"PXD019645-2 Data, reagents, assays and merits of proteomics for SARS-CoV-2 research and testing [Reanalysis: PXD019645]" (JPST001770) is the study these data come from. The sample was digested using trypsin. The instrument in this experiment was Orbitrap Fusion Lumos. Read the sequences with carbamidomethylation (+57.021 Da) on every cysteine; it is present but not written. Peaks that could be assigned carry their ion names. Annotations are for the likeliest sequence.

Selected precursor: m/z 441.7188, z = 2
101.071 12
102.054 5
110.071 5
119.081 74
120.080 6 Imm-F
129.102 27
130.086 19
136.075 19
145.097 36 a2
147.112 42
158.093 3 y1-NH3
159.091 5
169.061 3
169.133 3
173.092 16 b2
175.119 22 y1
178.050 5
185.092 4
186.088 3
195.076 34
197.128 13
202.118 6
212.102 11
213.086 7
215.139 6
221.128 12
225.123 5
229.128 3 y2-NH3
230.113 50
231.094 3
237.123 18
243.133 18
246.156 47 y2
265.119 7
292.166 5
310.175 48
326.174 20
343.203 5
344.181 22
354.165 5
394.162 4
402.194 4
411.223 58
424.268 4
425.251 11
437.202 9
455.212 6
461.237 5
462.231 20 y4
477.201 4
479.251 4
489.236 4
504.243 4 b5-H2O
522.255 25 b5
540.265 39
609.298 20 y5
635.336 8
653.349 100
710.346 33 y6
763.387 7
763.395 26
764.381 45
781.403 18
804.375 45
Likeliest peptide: TATFTDAR [0.99]
Modified residues: none
Precursor mass error: -1.4 ppm
Cleavages seen: 6 of 7
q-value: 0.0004